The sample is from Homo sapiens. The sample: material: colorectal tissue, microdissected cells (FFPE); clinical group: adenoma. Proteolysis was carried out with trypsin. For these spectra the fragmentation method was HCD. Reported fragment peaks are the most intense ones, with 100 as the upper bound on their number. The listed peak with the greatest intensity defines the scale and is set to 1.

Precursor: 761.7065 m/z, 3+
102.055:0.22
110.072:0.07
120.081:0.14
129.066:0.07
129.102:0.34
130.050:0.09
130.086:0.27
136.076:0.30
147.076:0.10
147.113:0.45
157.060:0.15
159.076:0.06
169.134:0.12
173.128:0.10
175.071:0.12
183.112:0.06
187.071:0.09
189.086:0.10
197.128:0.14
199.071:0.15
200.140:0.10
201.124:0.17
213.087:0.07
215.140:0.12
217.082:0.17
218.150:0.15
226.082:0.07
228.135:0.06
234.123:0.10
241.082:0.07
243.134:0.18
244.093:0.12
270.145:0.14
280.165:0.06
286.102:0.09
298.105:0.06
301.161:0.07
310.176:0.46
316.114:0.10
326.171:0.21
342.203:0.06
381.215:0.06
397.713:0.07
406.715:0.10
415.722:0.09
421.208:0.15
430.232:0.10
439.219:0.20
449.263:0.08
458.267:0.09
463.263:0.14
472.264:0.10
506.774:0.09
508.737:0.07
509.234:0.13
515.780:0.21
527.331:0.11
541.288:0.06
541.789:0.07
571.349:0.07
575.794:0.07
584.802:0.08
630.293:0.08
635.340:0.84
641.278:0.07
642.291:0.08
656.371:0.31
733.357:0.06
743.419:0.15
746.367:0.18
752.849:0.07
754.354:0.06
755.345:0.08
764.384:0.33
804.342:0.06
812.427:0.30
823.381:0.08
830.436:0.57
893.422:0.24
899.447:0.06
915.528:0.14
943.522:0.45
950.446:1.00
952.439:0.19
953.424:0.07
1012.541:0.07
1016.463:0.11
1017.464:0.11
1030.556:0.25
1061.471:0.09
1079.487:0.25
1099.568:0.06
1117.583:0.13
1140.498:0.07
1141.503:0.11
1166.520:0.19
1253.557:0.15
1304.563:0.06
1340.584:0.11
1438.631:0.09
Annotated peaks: 147.11 [y1+], 310.18 [y2+], 439.22 [y3+], 635.34 [y5+], 764.38 [y6+], 893.42 [y7+], 950.45 [y8+], 1079.49 [y9+], 1166.52 [y10+], 1253.56 [y11+], 1340.58 [y12+], 301.16 [b3+], 527.33 [b5+], 656.37 [b6+], 830.44 [b8+], 415.72 [b8++], 943.52 [b9+], 472.26 [b9++], 1030.56 [b10+], 515.78 [b10++], 1117.58 [b11+], 129.10 [y1-H2O+], 130.09 [y1-NH3+], 147.08 [y2-NH3++], 421.21 [y3-H2O+], 746.37 [y6-H2O+], 1061.47 [y9-H2O+], 812.43 [b8-H2O+], 406.72 [b8-H2O++], 463.26 [b9-H2O++], 1012.54 [b10-H2O+], 506.77 [b10-H2O++], 1099.57 [b11-H2O+], 915.53 [a9+], 157.06 [internal SS-H2O], 159.08 [internal EG-CO], 169.13 [internal PV-CO], 173.13 [internal SL-CO], 175.07 [internal SS], 183.11 [internal SL-H2O], 187.07 [internal EG], 189.09 [internal ES-CO], 197.13 [internal PV], 199.07 [internal ES-H2O], 201.12 [internal SL], 215.14 [internal LE-CO], 217.08 [internal ES], 243.13 [internal LE], 298.11 [internal EGE-H2O], 316.11 [internal EGE], 326.17 [internal EPV], 102.06 [imm. E], 136.08 [imm. Y]
Best match: GSRLLESSLSSSEGEEPVEYK (confidence 99%)
Monoisotopic mass: 2282.0914 Da | Bond coverage: 15 of 20 | Protein: Integrin alpha-5 (ITGA5, P08648) | Precursor neutral mass: 2282.098 Da | Residues whose order the peaks leave open: G1-R3, P17-V18